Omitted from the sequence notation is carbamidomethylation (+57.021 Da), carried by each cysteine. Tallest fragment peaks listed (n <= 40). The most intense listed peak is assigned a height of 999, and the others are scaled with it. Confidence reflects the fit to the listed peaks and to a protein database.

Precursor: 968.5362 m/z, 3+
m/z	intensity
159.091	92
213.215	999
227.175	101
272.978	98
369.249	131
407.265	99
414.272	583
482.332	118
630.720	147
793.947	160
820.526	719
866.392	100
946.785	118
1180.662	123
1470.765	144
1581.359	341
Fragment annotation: 414.272 (y4), 820.526 (y8), 1180.662 (y11 +SCL), 227.175 (b2 +LI), 369.249 (b4 +AA), 482.332 (b5 +L), 407.265 (int PPLV)
Best candidate: LIAALSTPSQQVQESVASCLPPLVPAVK
Confidence: 0.60
Neutral mass: 2902.587 Da

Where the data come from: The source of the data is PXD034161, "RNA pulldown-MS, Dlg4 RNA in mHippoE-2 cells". Sample species: Mus musculus. Digested with trypsin. Instrument for these spectra: Q Exactive HF.